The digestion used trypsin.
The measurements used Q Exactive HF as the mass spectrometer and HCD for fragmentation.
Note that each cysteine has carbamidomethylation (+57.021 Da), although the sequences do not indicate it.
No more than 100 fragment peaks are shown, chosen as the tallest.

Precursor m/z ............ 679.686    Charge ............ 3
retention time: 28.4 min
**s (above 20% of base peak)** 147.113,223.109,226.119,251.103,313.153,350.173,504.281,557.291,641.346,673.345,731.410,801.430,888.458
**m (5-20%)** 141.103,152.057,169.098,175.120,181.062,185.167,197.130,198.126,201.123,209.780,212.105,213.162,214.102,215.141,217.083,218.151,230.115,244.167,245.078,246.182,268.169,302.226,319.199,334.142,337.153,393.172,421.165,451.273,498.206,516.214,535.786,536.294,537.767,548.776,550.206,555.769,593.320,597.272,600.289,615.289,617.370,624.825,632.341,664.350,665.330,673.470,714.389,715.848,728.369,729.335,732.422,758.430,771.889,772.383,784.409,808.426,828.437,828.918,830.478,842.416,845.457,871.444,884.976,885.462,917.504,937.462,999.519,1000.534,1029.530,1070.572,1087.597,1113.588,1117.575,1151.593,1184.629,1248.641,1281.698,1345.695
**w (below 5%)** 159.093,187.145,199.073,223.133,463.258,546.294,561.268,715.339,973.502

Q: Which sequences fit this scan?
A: SYVLTQPPSM[+15.9949]SVNLGQTAK, probability 85%; else SYVLTQPP[+15.9949]SMSVNLGQTAK, probability 10%

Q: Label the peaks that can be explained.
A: {"147.113": "y1+ +K", "218.151": "y2+ +A", "319.199": "y3+ +T", "504.281": "y5+ +GQ", "617.370": "y6+ +L", "731.410": "y7+ +N", "830.478": "y8+ +V", "917.504": "y9+ +S", "1151.593": "y11+ +SM[+15.9949]", "1248.641": "y12+ +P", "624.825": "y12++", "1345.695": "y13+ +P", "673.345": "y13++", "251.103": "b2+ +SY", "350.173": "b3+ +V", "463.258": "b4+ +L", "973.502": "b9+", "201.123": "y2-NH3+", "714.389": "y7-NH3+", "1184.629": "y12-CH4SO+", "641.346": "y13-CH4SO++", "664.350": "y13-H2O++", "728.369": "y14-H2O++", "884.976": "y17-H2O++", "885.462": "y17-NH3++", "546.294": "b5-H2O+", "772.383": "b7-NH3+", "223.109": "a2+", "185.167": "int VL-CO", "187.145": "int LT-CO", "197.130": "int LT-H2O", "198.126": "int QP-CO", "212.105": "int TQ-H2O", "213.162": "int VL", "215.141": "int LT", "226.119": "int QP", "230.115": "int TQ", "516.214": "int PPSM[+15.9949]S"}

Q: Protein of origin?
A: Ig-like domain-containing protein (A0A452QAM1, Ursus americanus), residues 20 to 38 (shared; other genes: 8).

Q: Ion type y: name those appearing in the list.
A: y1, y2, y3, y5, y6, y7, y8, y9, y11, y12 and y13.

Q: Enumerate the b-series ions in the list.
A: b2, b3, b4 and b9.